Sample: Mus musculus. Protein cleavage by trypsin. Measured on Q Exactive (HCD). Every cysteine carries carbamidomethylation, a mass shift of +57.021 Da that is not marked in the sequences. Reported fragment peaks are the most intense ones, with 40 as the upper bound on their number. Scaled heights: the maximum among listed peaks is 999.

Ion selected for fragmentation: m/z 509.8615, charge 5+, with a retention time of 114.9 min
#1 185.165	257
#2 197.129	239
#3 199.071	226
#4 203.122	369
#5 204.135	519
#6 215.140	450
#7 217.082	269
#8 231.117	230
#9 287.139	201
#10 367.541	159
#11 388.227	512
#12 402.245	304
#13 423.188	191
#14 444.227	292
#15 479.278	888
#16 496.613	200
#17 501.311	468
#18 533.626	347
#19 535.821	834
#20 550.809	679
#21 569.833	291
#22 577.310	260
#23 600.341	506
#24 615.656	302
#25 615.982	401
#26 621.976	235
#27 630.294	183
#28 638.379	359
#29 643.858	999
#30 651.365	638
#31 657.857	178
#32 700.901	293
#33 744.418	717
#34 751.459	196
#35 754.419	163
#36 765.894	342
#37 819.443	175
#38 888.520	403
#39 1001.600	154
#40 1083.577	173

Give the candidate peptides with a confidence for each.
MVVNEGADGGQSVYHIHLHVLGGR
Certainty: secure, 99%
Other contenders: n/a

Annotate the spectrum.
- y4, 402.245
- y5, 501.311
- y6, 638.379
- y7, 751.459
- y8, 888.520
- y9, 1001.600
- y10^2+, 569.833
- y11^2+, 651.365
- y12^2+, 700.901
- y13^2+, 744.418
- y13^3+, 496.613
- y16^3+, 577.310
- y17^3+, 615.656
- b2, 231.117
- b4, 444.227
- b6, 630.294
- a2, 203.122